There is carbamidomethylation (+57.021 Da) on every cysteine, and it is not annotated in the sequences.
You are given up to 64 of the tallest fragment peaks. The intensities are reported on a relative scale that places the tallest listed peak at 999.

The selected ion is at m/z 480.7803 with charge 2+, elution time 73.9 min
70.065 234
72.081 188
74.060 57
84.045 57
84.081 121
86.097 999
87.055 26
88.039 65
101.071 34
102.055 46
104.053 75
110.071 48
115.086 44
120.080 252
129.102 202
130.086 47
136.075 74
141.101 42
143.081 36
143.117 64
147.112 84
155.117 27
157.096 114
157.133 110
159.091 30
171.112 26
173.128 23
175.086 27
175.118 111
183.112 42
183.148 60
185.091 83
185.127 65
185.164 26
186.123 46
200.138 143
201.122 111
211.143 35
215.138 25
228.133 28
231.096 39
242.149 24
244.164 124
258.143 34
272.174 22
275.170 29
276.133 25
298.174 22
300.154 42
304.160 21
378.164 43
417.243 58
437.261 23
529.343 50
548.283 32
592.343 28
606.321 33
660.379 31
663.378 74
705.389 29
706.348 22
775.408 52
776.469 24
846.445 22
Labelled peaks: 86.097 [immonium L/I], 120.080 [immonium F], 70.065 [immonium P], 129.102 [y_1-18], 84.081 [immonium K-17], 157.096 [a_2], 157.133 [internal IA-28], 147.112 [y_1], 185.091 [b_2], 663.378 [y_6], 185.127 [internal IA], 183.148 [internal PI-28], 84.045 [immonium Q-17], 130.086 [y_1-17], 211.143 [internal PI], 101.071 [immonium Q], 258.143 [y_2-17], 275.170 [y_2], 592.343 [y_5], 276.133 [internal AGF], 242.149 [internal LQ], 776.469 [y_7], 437.261 [y_8(2+)], 298.174 [b_3]
Likeliest peptide: SPIAGFLQK
Confidence: 99%
Theoretical neutral mass: 959.5440 Da; Residues whose order the peaks leave open: G5-L7

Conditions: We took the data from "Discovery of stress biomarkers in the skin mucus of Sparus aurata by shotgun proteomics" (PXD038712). Organism: Sparus aurata. Sample conditions: material: skin mucus; treatment: hypoxia. The protease used was trypsin. Spectrometer: Q Exactive.